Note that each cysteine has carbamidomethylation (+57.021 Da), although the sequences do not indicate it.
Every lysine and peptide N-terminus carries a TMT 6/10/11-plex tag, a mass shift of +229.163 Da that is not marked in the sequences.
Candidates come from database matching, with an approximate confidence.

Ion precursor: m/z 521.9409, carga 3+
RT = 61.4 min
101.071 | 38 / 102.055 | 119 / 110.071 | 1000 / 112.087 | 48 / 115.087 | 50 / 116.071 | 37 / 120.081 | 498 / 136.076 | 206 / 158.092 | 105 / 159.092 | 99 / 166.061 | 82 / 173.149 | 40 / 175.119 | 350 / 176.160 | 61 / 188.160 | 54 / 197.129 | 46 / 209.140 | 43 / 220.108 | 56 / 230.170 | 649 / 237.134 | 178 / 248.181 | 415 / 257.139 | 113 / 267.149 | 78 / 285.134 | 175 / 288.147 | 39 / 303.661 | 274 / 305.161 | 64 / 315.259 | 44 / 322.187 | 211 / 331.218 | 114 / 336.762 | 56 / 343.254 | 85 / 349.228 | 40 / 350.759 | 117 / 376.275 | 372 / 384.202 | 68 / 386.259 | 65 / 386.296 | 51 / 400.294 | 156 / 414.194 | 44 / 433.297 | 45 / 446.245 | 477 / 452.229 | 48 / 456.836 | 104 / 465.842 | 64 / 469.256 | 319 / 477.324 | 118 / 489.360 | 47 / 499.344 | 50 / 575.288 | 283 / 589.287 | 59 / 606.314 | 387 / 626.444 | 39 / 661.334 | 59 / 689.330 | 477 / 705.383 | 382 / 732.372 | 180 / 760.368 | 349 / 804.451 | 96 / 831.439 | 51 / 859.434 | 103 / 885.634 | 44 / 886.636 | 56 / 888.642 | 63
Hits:
1. TN(deam)ENAVVHFFR (0.99)
Precursor mass error: -2.3 ppm
Intensity explained: 71%
Protein: Myelin basic protein (mbpa, A0A669C4Z4)
Position in protein: 60-70
Matched peaks: 102.055 Imm-E; 110.071 Imm-H; 112.087 Imm-R-NH3; 120.081 Imm-F; 158.092 y1-NH3; 175.119 y1; 209.140 int VH-CO; 230.170 tag ion; 237.134 int VH; 257.139 int HF-CO; 285.134 int HF; 303.661 y4²⁺; 305.161 y2-NH3; 322.187 y2; 331.218 b1; 384.202 int VHF; 446.245 b2; 452.229 y3-NH3; 469.256 y3; 575.288 b3; 589.287 y4-NH3; 606.314 y4; 661.334 a4; 689.330 b4; 705.383 y5; 732.372 a5; 760.368 b5; 804.451 y6; 831.439 a6; 859.434 b6

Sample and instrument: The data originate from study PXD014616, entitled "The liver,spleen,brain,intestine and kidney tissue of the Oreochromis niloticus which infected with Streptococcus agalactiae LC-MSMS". Sample: Oreochromis niloticus niloticus. Experimental condition: fraction: 10. Digestion was done with trypsin. Mass spectrometer: Q Exactive. Fragmentation method: HCD.